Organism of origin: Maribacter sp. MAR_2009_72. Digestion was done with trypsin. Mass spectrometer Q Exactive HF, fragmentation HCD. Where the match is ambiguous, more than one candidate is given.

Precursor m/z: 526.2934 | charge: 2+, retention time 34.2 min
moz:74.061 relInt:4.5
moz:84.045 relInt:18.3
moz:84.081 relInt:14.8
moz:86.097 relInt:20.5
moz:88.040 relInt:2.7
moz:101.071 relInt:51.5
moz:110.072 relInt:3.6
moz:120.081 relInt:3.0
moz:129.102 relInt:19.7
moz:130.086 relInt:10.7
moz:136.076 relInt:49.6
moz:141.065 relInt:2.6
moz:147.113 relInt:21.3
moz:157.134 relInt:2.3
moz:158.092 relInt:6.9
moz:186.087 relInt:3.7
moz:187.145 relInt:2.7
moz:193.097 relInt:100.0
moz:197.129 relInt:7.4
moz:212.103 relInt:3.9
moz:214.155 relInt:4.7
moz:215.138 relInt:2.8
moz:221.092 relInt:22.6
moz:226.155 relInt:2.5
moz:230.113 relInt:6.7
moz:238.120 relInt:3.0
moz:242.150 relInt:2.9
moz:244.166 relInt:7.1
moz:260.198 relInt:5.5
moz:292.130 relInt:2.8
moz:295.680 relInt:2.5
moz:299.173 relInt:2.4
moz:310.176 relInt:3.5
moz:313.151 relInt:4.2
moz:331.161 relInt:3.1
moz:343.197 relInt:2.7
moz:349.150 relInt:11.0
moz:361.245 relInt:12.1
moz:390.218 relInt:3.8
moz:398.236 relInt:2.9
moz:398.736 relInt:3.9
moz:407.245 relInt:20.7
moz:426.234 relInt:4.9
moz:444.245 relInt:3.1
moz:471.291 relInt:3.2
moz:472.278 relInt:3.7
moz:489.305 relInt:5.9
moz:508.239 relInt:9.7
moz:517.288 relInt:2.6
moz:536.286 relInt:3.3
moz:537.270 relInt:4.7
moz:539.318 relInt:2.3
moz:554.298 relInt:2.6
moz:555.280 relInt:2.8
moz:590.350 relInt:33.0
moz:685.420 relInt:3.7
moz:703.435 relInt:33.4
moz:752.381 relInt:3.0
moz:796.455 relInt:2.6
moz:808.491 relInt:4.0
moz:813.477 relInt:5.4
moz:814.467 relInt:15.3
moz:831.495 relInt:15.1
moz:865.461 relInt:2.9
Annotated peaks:
- 147.113: y1
- 260.198: y2
- 361.245: y3
- 489.305: y4
- 590.350: y5
- 295.680: y5++
- 703.435: y6
- 831.495: y7
- 221.092: b2
- 349.150: b3
- 129.102: y1-H2O
- 130.086: y1-NH3
- 471.291: y4-H2O
- 472.278: y4-NH3
- 685.420: y6-H2O
- 813.477: y7-H2O
- 814.467: y7-NH3
- 407.245: y7-H2O++
- 193.097: a2
- 517.288: p-H2O++
- 187.145: internal-LT-CO
- 197.129: internal-LT-H2O
- 212.103: internal-TQ-H2O
- 214.155: internal-QL-CO
- 215.138: internal-LT
- 230.113: internal-TQ
- 242.150: internal-QL
- 292.130: internal-YQ
- 313.151: internal-TQT-H2O
- 331.161: internal-TQT
- 343.197: internal-QLT
- 444.245: internal-LTQT
- 74.061: T immonium
- 84.045: Q-NH3 immonium
- 84.081: K-NH3 immonium
- 86.097: L/I immonium
- 101.071: Q immonium
- 136.076: Y immonium
Ranking:
1. GYQLTQTLK - probable
2. GYQLTQTIK - outside chance
Chemical formula: C47H78N12O15
Calculated mass: 1050.5710 Da
Bond coverage: 7 of 8